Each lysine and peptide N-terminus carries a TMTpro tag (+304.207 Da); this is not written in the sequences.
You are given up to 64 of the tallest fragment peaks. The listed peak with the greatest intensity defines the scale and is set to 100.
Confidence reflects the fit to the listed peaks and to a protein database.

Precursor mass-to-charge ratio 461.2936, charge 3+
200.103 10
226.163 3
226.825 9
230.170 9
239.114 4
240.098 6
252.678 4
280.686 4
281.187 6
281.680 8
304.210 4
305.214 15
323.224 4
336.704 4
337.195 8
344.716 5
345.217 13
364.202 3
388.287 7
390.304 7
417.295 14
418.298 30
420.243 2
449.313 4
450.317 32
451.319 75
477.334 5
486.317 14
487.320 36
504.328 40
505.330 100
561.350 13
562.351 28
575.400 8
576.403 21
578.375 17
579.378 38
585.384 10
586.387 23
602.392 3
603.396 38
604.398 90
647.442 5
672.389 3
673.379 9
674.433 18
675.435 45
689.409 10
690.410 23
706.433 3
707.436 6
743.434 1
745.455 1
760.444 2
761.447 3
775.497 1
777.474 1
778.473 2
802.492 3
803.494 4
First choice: LSVAQQK
Conf.: firm
Mods: only the fixed ones
Precursor error: +0.3 ppm
Explained intensity: 63%
Bond coverage: 6 of 6
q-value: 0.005
Protein match: Small ribosomal subunit protein bS18 (rpsR, Q6MPB8)
Residues: 45-51
Protein's organism: Bdellovibrio bacteriovorus
Precursor neutral mass: 1380.859 Da
Order not fixed by the main ion series: none
Identified fragments:
- y1, 451.319
- y1^2, 226.163
- y2, 579.378
- y3, 707.436
- y4, 778.473
- b1, 418.298
- b2, 505.330
- b3, 604.398
- b4, 675.435
- b5, 803.494
- y2-NH3, 562.351
- y2-NH3^2, 281.680
- y3-NH3, 690.410
- y4-NH3, 761.447
- b2-H2O, 487.320
- b3-H2O, 586.387
- a1, 390.304
- a2, 477.334
- a3, 576.403
- a4, 647.442
- a5, 775.497
- int AQ, 200.103
- cleaved tag, 305.214

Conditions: Source species: Bdellovibrio bacteriovorus HD100. Experimental condition: strain: HD100 and K-12 MG1655; material: cell pellet; genotype: wild type; medium: Ca/HEPES buffer. Digestion: trypsin. Instrument = Orbitrap Fusion Lumos.